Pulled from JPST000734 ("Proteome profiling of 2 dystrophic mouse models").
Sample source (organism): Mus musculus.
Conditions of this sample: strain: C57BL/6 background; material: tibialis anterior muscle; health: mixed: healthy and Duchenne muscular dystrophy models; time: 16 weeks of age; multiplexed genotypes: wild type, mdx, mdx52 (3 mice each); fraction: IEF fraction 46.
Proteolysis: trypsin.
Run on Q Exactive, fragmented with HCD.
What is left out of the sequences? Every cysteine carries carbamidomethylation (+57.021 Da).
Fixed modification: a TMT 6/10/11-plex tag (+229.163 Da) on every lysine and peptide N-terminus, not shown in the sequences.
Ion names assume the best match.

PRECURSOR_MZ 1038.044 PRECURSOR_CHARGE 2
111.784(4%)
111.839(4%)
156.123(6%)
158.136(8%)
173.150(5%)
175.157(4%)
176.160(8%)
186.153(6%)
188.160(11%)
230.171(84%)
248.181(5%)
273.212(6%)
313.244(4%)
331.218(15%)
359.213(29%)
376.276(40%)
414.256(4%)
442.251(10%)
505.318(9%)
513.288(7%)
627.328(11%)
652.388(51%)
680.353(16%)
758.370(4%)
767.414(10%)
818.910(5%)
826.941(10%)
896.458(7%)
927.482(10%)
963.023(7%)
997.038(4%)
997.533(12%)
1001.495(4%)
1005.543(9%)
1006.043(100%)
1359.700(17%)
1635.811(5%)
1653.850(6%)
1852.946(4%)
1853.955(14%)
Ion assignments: 376.276 (y1), 505.318 (y2), 652.388 (y3), 767.414 (y4), 896.458 (y5), 359.213 (b1), 758.370 (b5-CH4SO), 1359.700 (b8-CH4SO), 1635.811 (b10-CH4SO), 331.218 (a1), 1006.043 (parent-CH4SO(2+)), 230.171 (intact tag)
Rank 1: EMANM(+15.99)KEDFEK - 0.50; or EM(+15.99)ANMKEDFEK - 0.50
Neutral mass: 2074.073 Da